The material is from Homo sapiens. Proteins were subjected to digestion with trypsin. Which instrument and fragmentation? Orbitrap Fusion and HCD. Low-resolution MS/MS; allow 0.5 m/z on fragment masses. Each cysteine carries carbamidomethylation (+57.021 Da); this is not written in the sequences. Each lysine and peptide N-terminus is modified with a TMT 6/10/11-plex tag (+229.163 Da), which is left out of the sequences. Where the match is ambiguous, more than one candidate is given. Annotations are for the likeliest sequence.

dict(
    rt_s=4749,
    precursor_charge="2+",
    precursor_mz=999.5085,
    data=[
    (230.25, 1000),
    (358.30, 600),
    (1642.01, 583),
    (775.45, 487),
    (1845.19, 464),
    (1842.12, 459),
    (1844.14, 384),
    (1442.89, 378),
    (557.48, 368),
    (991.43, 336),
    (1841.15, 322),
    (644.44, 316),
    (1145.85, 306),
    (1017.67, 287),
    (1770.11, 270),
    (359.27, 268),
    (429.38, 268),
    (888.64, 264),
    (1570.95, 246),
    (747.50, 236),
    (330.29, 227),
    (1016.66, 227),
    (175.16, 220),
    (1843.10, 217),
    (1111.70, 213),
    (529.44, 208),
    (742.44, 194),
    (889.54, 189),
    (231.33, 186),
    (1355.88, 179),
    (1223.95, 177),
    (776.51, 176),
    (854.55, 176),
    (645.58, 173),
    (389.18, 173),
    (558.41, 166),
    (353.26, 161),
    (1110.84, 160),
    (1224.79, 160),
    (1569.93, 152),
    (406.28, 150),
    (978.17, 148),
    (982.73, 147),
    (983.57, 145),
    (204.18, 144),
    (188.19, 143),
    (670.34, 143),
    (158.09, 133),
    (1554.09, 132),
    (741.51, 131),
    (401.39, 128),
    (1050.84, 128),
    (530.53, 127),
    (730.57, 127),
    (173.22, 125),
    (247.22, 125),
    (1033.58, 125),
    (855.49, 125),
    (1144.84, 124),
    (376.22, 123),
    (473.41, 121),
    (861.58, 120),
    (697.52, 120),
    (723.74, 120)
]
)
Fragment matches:
- y1, 175.16
- y3, 406.28
- y5, 670.34
- y6, 741.51
- y7, 854.55
- y13, 1569.93
- b1, 358.30
- b2, 429.38
- b3, 557.48
- b4, 644.44
- b5, 775.45
- b6, 888.64
- b7, 1016.66
- y1-NH3, 158.09
- y3-NH3, 389.18
- a1, 330.29
- a2, 401.39
- a3, 529.44
- a5, 747.50
- precursor-NH3(2+), 991.43
- b3+i, 558.41
- b4+i, 645.58
- b5+i, 776.51
- y7+i, 855.49
- b6+i, 889.54
Proposed sequence: QAQSMIQQLATYCAR [99%]
Modified residues: only the fixed ones
Elemental formula: C81[13C]4H141N24[15N]O26S2
Theoretical neutral mass: 1997.0026 Da
Share of listed intensity explained: 39%
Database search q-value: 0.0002
Protein: Probable ATP-dependent RNA helicase DDX56 (DDX56, Q9NY93)
Protein positions: 97-111
Neutral mass: 1997.002 Da
Residues whose order the peaks leave open: T11-Y12, C13-A14